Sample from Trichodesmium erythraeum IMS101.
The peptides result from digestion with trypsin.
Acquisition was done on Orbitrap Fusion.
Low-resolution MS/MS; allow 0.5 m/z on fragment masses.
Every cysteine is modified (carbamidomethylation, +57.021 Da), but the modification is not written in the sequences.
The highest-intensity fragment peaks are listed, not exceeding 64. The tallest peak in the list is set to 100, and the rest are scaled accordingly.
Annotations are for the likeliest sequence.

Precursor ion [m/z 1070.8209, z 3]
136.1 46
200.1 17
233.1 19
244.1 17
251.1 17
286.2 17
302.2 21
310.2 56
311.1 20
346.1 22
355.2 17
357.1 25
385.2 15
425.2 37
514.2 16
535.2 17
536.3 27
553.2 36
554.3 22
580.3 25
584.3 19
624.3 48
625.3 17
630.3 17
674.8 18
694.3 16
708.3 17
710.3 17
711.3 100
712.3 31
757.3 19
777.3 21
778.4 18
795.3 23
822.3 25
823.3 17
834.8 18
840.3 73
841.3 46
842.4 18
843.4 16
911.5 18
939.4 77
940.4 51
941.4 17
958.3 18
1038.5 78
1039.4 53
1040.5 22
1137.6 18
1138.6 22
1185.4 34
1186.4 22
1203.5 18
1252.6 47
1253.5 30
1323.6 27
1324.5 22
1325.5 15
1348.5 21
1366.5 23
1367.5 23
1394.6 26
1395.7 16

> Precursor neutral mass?
Subtract 1.00728 from the m/z and multiply the result by 3: 3209.441 Da.

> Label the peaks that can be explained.
mz,ion
136.1,Y immonium
233.1,b2-18 or b4^2+
251.1,b2
310.2,y2
346.1,b3-18
425.2,y3
535.2,y4-18
536.3,y4-17
553.2,y4
580.3,b5
624.3,y5
625.3,y5 13C
694.3,y6-17
711.3,y6
712.3,y6 13C
777.3,b7-18
795.3,b7
822.3,y7-18
840.3,y7
841.3,y7 13C
939.4,y8
940.4,y8 13C
958.3,b8
1038.5,y9
1039.4,y9 13C
1137.6,y10
1203.5,b11
1252.6,y11
1253.5,y11 13C
1323.6,y12
1324.5,y12 13C
1348.5,b12-18
1366.5,b12
1367.5,b12 13C
1394.6,y13
1395.7,y13 13C

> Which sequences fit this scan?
{"YSLTDSQYSGTYFATMAADVVVESAQDYK": "99%"}